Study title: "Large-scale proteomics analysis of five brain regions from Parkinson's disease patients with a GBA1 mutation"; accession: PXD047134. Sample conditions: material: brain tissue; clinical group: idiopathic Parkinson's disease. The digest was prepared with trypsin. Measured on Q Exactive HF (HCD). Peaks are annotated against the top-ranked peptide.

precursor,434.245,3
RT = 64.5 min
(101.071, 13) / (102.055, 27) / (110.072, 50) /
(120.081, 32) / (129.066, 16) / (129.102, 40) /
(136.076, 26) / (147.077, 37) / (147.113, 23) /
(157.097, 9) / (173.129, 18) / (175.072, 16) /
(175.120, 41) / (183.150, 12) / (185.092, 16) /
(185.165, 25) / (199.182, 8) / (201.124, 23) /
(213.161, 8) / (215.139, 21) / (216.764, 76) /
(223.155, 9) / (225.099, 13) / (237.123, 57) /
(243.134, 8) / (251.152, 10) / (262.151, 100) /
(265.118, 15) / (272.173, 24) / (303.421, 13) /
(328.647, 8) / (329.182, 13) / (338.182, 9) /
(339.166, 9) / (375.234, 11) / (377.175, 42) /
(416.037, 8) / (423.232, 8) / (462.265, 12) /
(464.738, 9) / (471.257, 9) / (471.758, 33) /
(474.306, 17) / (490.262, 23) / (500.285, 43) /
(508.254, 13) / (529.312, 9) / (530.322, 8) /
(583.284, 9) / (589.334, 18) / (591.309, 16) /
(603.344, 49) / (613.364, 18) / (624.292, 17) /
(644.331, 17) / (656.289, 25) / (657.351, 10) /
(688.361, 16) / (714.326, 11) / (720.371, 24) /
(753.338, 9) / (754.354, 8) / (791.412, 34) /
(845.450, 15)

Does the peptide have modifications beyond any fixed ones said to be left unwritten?
Modifications to report: none.

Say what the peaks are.
y1	175.120
y2	262.151
y4	462.265
y5	591.309
y6	688.361
b4	500.285
b5	613.364
Imm-E	102.055

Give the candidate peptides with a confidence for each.
RITEIPETVSR
Chance of being right: 99%
Probable co-eluting peptide: SSLSHAMVIDSR (3+, m/z 434.89): b2 175.072, y3 377.175, y4 490.262, b6 583.284, y5 589.334, b7 714.326, y6 720.371, y7 791.412